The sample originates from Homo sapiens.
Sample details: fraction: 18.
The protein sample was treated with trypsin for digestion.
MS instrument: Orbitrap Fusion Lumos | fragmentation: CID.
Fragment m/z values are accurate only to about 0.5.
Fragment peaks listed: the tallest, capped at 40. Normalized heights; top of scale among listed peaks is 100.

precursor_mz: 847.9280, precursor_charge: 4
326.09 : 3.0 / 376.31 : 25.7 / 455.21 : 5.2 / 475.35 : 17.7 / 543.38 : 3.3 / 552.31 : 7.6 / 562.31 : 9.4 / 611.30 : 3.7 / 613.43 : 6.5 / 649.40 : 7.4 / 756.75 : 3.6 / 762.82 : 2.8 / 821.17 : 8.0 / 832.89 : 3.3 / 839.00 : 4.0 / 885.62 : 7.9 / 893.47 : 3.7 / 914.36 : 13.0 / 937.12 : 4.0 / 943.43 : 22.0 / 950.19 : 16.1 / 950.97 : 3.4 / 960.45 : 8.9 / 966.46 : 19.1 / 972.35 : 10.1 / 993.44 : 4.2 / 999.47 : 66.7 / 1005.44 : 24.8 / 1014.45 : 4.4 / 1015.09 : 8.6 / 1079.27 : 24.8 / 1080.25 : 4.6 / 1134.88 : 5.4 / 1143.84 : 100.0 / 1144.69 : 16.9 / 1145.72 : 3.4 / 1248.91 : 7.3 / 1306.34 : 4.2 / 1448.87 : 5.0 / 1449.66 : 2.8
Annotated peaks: y1 (376.31), y2 (475.35), y8^2 (552.31), y3 (562.31), y4 (649.40), b12^2 (821.17), b13^2 (885.62), y6 (893.47), b14^2 (950.19), b15-18^2 (1005.44), b15^2 (1014.45), b16^2 (1079.27), b17^2 (1143.84), b19^2 (1248.91), b20^2 (1306.34), b23-18^2 (1448.87)
Peptide: [TMT6plex]-LLQIIDRDGEEEEEEEEPLDESSVK[TMT6plex]
How sure: near certain, 99%
Not ruled out: -
Formula: C138[13C]8H236N32[15N]2O57
Calculated mass: 3387.6823 Da
Precursor mass error: +0.2 ppm
Organism: Homo sapiens
Order not fixed by the main ion series: L1-E12, P18-L19